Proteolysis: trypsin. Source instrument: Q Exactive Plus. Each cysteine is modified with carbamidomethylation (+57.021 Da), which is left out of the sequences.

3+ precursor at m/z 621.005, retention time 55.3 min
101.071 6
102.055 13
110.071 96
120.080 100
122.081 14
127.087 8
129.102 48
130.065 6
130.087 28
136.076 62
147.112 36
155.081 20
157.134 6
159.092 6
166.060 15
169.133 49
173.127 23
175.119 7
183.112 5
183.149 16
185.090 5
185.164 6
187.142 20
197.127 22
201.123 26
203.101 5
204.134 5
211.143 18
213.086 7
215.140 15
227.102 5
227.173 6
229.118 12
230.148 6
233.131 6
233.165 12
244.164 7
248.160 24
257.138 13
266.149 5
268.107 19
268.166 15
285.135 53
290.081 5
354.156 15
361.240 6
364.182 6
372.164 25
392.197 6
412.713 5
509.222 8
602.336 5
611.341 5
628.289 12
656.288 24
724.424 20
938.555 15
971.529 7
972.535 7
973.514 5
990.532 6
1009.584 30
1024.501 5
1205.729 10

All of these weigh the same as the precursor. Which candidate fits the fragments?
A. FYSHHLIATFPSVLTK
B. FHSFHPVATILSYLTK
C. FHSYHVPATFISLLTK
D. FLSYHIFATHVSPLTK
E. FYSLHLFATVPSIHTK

(B)
For the b and y ions, the match counts are 3 for A, 12 for B, 5 for C, 3 for D and 2 for E.

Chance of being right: 0.99
Labelled peaks: immonium F 120.080 | immonium H 110.071 | immonium Y 136.076 | b2 285.135 | internal PV-CO 169.133 | y1-H2O 129.102 | y1 147.112 | y9 1009.584 | y1-NH3 130.087 | internal LS 201.123 | b3 372.164 | y2 248.160 | b5 656.288 | internal LS-CO 173.127 | internal PV 197.127 | y6 724.424 | internal TI-CO 187.142 | internal TI 215.140 | internal PVA 268.166 | b3-H2O 354.156 | y8 938.555 | a2 257.138 | y11 1205.729 | internal HSFH 509.222 | y2-H2O 230.148 | internal IL 227.173 | y3 361.240 | b9 1024.501 | y5 611.341 | internal LS-H2O 183.112